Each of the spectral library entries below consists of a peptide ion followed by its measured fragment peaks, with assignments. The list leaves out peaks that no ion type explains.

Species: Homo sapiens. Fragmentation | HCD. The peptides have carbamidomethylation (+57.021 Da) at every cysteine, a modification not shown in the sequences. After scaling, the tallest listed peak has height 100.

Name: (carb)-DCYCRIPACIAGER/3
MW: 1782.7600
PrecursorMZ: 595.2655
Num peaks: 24
102.055 17 immonium E
112.087 28 immonium R-NH3
131.045 19 a1+
133.043 69 immonium C(cam)
136.076 100 immonium Y
141.102 26 internal PA-CO
158.092 24 y1-NH3+
159.040 21 b1+
169.097 18 internal PA
175.119 90 y1+
319.070 21 b2+
329.127 18 internal PAC
361.182 23 y3+
432.220 64 y4+
480.202 18 internal YCR
545.306 30 y5+
651.823 33 y11++
652.324 45 y11++ 13C
705.332 38 y6+
733.355 35 y12++
733.856 50 y12++ 13C
776.371 22 y7+
798.266 25 b5+
873.424 75 y8+
Confidence: 0.99